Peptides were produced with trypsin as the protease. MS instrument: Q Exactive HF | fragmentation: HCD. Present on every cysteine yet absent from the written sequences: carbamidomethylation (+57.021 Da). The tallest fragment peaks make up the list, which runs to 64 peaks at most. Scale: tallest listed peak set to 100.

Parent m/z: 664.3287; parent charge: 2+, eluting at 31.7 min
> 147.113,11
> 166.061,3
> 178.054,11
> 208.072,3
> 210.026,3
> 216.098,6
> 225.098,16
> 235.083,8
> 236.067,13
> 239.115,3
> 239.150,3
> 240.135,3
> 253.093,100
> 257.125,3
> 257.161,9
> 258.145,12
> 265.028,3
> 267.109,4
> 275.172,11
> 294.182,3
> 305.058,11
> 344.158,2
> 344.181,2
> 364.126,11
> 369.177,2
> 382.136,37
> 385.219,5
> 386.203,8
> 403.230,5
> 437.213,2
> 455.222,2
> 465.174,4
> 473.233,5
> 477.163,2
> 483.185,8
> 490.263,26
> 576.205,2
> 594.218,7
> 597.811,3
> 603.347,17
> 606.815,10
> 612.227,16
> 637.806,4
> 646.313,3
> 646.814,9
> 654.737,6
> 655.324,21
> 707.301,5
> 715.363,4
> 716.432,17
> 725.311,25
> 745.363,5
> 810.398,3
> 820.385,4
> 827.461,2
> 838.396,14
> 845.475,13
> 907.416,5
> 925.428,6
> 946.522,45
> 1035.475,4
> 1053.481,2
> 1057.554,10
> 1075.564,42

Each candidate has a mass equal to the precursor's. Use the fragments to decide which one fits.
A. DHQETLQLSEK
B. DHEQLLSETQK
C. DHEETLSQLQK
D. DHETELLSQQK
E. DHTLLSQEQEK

Option D.

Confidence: 99%
Fragment annotation: 253.093 b2, 946.522 y8, 1075.564 y9, 382.136 b3, 490.263 y4, 725.311 b6, 655.324 precursor-H2O²⁺, 603.347 y5, 716.432 y6, 612.227 b5, 225.098 a2, 838.396 b7, 845.475 y7, 258.145 y2-NH3, 275.172 y2, 147.113 y1, 364.126 b3-H2O, 606.815 y10²⁺, 1057.554 y9-H2O, 257.161 y2-H2O, 483.185 b4, 235.083 b2-H2O, 386.203 y3-NH3, 594.218 b5-H2O, 925.428 b8, 216.098 internal SQ, 385.219 y3-H2O, 473.233 y4-NH3, 707.301 b6-H2O, 403.230 y3, 907.416 b8-H2O, 465.174 b4-H2O, 267.109 internal HE, 820.385 b7-H2O, 1035.475 b9-H2O, 239.115 internal HE-CO, 810.398 a7, 257.125 internal QQ, 597.811 y10-H2O²⁺, 344.181 internal TEL, 344.158 internal SQQ, 827.461 y7-H2O, 1053.481 b9